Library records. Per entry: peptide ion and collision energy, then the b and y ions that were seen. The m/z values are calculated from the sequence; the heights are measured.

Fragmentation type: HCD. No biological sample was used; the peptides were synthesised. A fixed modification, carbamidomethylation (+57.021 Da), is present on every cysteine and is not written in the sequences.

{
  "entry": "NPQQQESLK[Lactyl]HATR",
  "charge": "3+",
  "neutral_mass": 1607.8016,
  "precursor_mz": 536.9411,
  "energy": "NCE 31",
  "moz": [175.119, 212.103, 242.635, 276.167, 340.162, 342.693, 347.204, 399.235, 442.751, 468.220, 484.263, 507.272, 571.302, 596.279, 631.810, 635.331, 667.328, 684.379, 699.360, 717.852, 747.887, 797.463, 812.353, 884.495, 925.437, 1013.537, 1125.553, 1141.596, 1269.655],
  "RelativeIntensity": [100, 13, 36, 15, 16, 20, 40, 9, 27, 6, 65, 25, 13, 3, 1, 25, 1, 29, 14, 1, 3, 8, 2, 24, 4, 9, 2, 2, 1],
  "ion": ["y1", "b2", "y4²⁺", "y2", "b3", "y5²⁺", "y3", "y6²⁺", "y7²⁺", "b4", "y4", "y8²⁺", "y9²⁺", "b5", "b10²⁺", "y10²⁺", "b11²⁺", "y5", "y11²⁺", "b12²⁺", "y12²⁺", "y6", "b7", "y7", "b8", "y8", "b9", "y9", "y10"]
}

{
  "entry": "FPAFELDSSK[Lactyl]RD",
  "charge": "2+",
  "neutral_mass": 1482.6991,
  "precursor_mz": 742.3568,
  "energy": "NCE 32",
  "moz": [245.128, 290.146, 316.166, 463.234, 490.262, 511.243, 577.294, 584.778, 592.277, 664.326, 668.823, 705.361, 779.353, 820.388, 892.437, 907.420, 1021.480, 1168.548, 1239.585, 1336.638],
  "RelativeIntensity": [97, 14, 96, 9, 11, 3, 19, 2, 22, 100, 74, 5, 83, 8, 86, 1, 86, 91, 94, 14],
  "ion": ["b2", "y2", "b3", "b4", "y3", "y8²⁺", "y4", "y9²⁺", "b5", "y5", "y11²⁺", "b6", "y6", "b7", "y7", "b8", "y8", "y9", "y10", "y11"]
}

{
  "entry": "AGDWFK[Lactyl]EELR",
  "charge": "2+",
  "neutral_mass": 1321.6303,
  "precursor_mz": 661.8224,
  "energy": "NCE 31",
  "moz": [129.066, 175.119, 244.093, 288.203, 373.706, 417.246, 430.172, 447.240, 546.288, 577.241, 746.404, 777.357, 893.473, 1079.552, 1194.579, 1251.600],
  "RelativeIntensity": [18, 39, 28, 31, 2, 17, 7, 11, 38, 5, 100, 1, 89, 13, 10, 4],
  "ion": ["b2", "y1", "b3", "y2", "y5²⁺", "y3", "b4", "y6²⁺", "y4", "b5", "y5", "b6", "y6", "y7", "y8", "y9"]
}

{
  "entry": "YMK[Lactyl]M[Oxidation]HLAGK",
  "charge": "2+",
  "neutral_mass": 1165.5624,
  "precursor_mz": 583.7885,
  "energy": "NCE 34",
  "moz": [147.113, 204.134, 275.171, 388.255, 436.737, 502.257, 525.314, 672.350, 872.466, 1003.506],
  "RelativeIntensity": [86, 68, 86, 30, 37, 56, 50, 33, 100, 45],
  "ion": ["y1", "y2", "y3", "y4", "y7²⁺", "y8²⁺", "y5", "y6", "y7", "y8"]
}

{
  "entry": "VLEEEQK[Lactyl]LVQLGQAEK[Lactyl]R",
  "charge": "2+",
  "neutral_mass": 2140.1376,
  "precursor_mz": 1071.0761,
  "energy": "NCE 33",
  "moz": [175.119, 213.160, 342.202, 375.235, 471.245, 504.278, 575.315, 600.288, 703.373, 728.346, 760.395, 873.479, 928.462, 1001.537, 1041.546, 1100.606, 1213.690, 1413.806, 1541.865, 1670.907],
  "RelativeIntensity": [39, 15, 12, 30, 6, 11, 17, 5, 12, 23, 84, 52, 23, 100, 12, 82, 71, 32, 21, 9],
  "ion": ["y1", "b2", "b3", "y2", "b4", "y3", "y4", "b5", "y5", "b6", "y6", "y7", "b7", "y8", "b8", "y9", "y10", "y11", "y12", "y13"]
}

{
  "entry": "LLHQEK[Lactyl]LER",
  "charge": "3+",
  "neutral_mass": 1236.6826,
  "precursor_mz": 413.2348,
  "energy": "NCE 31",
  "moz": [175.119, 182.621, 227.175, 304.162, 309.184, 311.171, 364.234, 373.706, 411.229, 417.246, 437.735, 492.293, 506.265, 562.807, 617.362, 621.336, 746.404, 821.452, 874.463],
  "RelativeIntensity": [69, 1, 6, 59, 4, 3, 18, 2, 11, 100, 2, 9, 80, 48, 22, 18, 17, 8, 49],
  "ion": ["y1", "b3²⁺", "b2", "y2", "y4²⁺", "b5²⁺", "b3", "y5²⁺", "b6²⁺", "y3", "y6²⁺", "b4", "y7²⁺", "y8²⁺", "y4", "b5", "y5", "b6", "y6"]
}

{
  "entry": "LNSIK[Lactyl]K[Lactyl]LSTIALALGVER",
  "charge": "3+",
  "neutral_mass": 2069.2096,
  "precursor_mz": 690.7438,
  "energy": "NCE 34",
  "moz": [175.119, 228.134, 287.171, 304.162, 315.166, 379.232, 403.230, 414.745, 414.751, 428.250, 460.251, 471.287, 471.293, 573.336, 628.366, 644.373, 657.387, 757.457, 828.483, 828.494, 941.567, 941.578, 1028.599, 1042.625, 1129.646, 1129.658, 1242.730, 1242.742],
  "RelativeIntensity": [27, 10, 2, 6, 8, 2, 12, 10, 10, 5, 83, 10, 10, 61, 12, 67, 3, 54, 100, 100, 28, 28, 3, 13, 18, 18, 6, 6],
  "ion": ["y1", "b2", "y5²⁺", "y2", "b3", "y7²⁺", "y3", "b6²⁺", "y8²⁺", "b4", "y4", "b7²⁺", "y9²⁺", "y5", "b5", "y6", "b11²⁺", "y7", "b6", "y8", "b7", "y9", "b8", "y10", "b9", "y11", "b10", "y12"]
}

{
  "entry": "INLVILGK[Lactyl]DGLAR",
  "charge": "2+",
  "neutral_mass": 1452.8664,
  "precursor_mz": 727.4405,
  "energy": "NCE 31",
  "moz": [175.119, 228.134, 246.156, 341.218, 359.240, 416.262, 440.287, 531.289, 553.371, 788.426, 901.510, 1014.594, 1113.663, 1340.790],
  "RelativeIntensity": [32, 100, 1, 72, 1, 13, 40, 17, 5, 82, 71, 59, 24, 11],
  "ion": ["y1", "b2", "y2", "b3", "y3", "y4", "b4", "y5", "b5", "y7", "y8", "y9", "y10", "y12"]
}

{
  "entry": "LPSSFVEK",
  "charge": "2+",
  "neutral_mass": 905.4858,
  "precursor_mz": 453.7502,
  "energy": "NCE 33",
  "moz": [147.113, 211.144, 276.155, 298.176, 522.292, 532.277],
  "RelativeIntensity": [93, 100, 3, 3, 8, 19],
  "ion": ["y1", "b2", "y2", "b3", "y4", "b5"]
}

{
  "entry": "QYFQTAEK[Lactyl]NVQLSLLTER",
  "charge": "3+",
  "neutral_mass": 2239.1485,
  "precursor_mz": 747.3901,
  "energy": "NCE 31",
  "moz": [175.119, 292.129, 304.162, 405.209, 439.198, 480.280, 518.293, 534.753, 567.256, 631.377, 686.893, 705.338, 718.409, 739.341, 761.880, 831.493, 837.457, 868.384, 901.486, 959.552, 975.021, 1058.620, 1068.500, 1172.663, 1182.543],
  "RelativeIntensity": [100, 8, 8, 17, 5, 2, 13, 5, 4, 7, 2, 3, 31, 1, 2, 25, 2, 4, 1, 26, 1, 6, 2, 5, 2],
  "ion": ["y1", "b2", "y2", "y3", "b3", "y8²⁺", "y4", "b8²⁺", "b4", "y5", "y11²⁺", "b11²⁺", "y6", "b6", "b12²⁺", "y7", "y14²⁺", "b7", "y15²⁺", "y8", "y16²⁺", "y9", "b8", "y10", "b9"]
}

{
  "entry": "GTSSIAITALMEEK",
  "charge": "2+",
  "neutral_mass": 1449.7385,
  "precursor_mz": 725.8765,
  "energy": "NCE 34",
  "moz": [147.113, 159.076, 276.155, 333.140, 405.198, 536.238, 649.323, 720.360, 821.407, 934.491, 1005.529, 1118.613, 1205.645],
  "RelativeIntensity": [22, 13, 8, 5, 13, 20, 12, 19, 39, 24, 100, 12, 6],
  "ion": ["y1", "b2", "y2", "b4", "y3", "y4", "y5", "y6", "y7", "y8", "y9", "y10", "y11"]
}

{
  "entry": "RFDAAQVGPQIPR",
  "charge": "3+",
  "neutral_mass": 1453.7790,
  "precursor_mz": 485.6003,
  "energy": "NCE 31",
  "moz": [136.589, 175.119, 245.624, 257.161, 272.172, 281.143, 304.177, 305.687, 334.198, 345.172, 383.732, 385.256, 394.706, 419.204, 423.217, 471.743, 490.241, 513.314, 561.278, 592.315, 610.367, 667.389, 689.337, 766.457, 788.405, 845.426, 894.516, 942.479],
  "RelativeIntensity": [1, 41, 2, 4, 37, 9, 11, 28, 17, 10, 4, 19, 4, 10, 6, 1, 23, 21, 58, 13, 75, 93, 100, 19, 7, 11, 2, 1],
  "ion": ["y2²⁺", "y1", "b4²⁺", "y4²⁺", "y2", "b5²⁺", "b2", "y5²⁺", "y6²⁺", "b6²⁺", "y7²⁺", "y3", "b7²⁺", "b3", "b8²⁺", "b9²⁺", "b4", "y4", "b5", "b11²⁺", "y5", "y6", "b6", "y7", "b7", "b8", "y8", "b9"]
}

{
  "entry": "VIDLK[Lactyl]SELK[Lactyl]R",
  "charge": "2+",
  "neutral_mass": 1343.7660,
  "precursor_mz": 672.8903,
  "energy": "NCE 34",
  "moz": [175.119, 213.160, 328.187, 375.235, 429.234, 441.271, 452.759, 488.319, 509.301, 617.362, 704.394, 904.510, 1017.594, 1132.621, 1245.705],
  "RelativeIntensity": [16, 19, 40, 7, 11, 3, 5, 12, 3, 14, 80, 59, 28, 100, 6],
  "ion": ["y1", "b2", "b3", "y2", "b7²⁺", "b4", "y6²⁺", "y3", "y7²⁺", "y4", "y5", "y6", "y7", "y8", "y9"]
}